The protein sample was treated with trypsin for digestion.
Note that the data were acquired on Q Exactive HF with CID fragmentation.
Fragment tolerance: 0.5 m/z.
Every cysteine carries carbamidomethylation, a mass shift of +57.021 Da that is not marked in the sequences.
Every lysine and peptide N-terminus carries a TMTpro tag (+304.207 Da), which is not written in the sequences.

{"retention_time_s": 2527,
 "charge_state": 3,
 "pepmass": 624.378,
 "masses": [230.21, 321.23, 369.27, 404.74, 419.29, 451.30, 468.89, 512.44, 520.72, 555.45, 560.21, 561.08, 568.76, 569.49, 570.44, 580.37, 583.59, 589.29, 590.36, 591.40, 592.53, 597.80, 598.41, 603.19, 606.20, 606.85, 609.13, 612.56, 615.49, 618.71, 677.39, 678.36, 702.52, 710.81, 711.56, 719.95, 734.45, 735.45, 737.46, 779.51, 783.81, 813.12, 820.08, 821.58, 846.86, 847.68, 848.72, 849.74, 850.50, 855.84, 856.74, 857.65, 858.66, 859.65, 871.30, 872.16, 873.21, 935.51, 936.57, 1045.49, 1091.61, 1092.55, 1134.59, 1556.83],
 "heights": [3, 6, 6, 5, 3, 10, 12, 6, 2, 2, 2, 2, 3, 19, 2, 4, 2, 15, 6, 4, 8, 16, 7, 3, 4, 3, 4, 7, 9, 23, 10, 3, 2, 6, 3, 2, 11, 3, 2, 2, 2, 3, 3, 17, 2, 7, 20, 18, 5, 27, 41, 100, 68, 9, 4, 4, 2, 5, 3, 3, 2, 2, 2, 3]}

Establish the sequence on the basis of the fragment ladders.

The precursor sits at m/z 624.378 with charge 3+, so the neutral mass is 1870.112 Da.

The y series goes from the C-terminus, and its starting value is water plus a proton (19.018):
y1 451.30: +432.28 = K(+304.21)
y2 580.37: +129.07 = E
y3 677.39: +97.02 = P
y4 734.45: +57.06 = G
y5 848.72: +114.27 = N
y6 935.51: +86.79 = S
y8 1134.59: +199.08 = a gap consistent with A + Q
End of the y ladder to MH+: 736.53 = K(+304.21) with the terminal +304.21

What the steps support is K(199.08 Da)SNGPEK; they leave the rest open.

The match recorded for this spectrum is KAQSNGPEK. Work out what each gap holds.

AQ weighs 199.096, for the gap of 199.08.
Total: 1870.109 Da calculated, 1870.112 Da from the precursor.

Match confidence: 0.99
Assigned peaks:
  369.27 b1++
  404.74 b2++
  451.30 y1+
  512.44 b4++
  569.49 b5++
  580.37 y2+
  589.29 b6-H2O++ or b6-NH3++
  597.80 b6++
  618.71 parent-H2O+++
  677.39 y3+
  678.36 y3+ iso1
  710.81 b8++
  734.45 y4+
  735.45 y4+ iso1
  737.46 b1+
  848.72 y5+
  935.51 y6+
  1134.59 y8+